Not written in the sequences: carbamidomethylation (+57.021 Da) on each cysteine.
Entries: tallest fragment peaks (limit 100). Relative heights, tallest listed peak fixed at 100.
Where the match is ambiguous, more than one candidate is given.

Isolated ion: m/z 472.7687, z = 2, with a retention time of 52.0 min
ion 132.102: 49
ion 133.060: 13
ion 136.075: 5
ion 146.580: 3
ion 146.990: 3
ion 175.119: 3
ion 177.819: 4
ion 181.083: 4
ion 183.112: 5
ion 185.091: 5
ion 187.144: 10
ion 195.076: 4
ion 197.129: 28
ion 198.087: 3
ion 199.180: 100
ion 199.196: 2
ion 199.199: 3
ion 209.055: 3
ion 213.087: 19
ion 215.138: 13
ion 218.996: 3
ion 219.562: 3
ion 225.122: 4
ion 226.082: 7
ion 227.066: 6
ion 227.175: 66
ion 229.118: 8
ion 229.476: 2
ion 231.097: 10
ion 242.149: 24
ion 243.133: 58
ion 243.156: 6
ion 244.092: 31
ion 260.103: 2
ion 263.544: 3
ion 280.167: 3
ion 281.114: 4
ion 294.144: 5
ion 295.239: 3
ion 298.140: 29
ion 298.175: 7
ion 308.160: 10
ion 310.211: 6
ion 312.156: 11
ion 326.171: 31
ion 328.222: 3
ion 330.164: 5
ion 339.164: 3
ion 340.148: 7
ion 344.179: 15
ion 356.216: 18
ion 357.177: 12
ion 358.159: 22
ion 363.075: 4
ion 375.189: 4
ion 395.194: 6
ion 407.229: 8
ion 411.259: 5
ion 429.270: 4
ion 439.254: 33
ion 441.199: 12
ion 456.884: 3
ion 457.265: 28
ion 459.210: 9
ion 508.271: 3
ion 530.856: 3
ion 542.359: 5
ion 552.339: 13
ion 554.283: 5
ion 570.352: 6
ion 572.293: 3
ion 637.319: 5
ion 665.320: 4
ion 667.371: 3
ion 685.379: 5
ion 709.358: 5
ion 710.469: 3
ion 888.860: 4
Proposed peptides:
1. LLETIDQL | very strong
Molecular formula: C42H73N9O15; Theoretical neutral mass: 943.5226 Da; Explained intensity: 72%; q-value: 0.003
Fragment assignments: {"a2": 199.18, "b2": 227.18, "y2-NH3": 243.13, "y1": 132.10, "b4-H2O": 439.25, "internal LET-H2O": 326.17, "internal DQ": 244.09, "b4": 457.27, "internal TI-H2O": 197.13, "y2-H2O": 242.15, "y3-NH3": 358.16, "internal ET-H2O": 213.09, "b3": 356.22, "internal LET": 344.18, "b5-H2O": 552.34, "internal TI": 215.14, "y3-H2O": 357.18, "internal TID-H2O": 312.16, "internal TI-CO": 187.14, "internal ET": 231.10, "internal ETID": 459.21, "internal ID": 229.12, "b5": 570.35, "b6": 685.38, "internal TID": 330.16, "y3": 375.19, "a4": 429.27, "b6-H2O": 667.37, "y5-NH3": 572.29, "a3": 328.22}

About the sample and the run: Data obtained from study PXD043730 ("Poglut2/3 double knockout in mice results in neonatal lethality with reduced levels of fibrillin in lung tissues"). Source organism: Mus musculus. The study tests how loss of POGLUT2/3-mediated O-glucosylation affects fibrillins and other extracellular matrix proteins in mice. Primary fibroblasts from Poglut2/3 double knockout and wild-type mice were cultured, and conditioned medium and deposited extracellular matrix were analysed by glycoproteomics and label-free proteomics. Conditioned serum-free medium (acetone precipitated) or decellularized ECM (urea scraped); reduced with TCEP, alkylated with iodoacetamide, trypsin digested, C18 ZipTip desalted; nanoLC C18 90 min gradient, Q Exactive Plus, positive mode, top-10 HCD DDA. Digestion enzyme: trypsin. The method of fragmentation was HCD.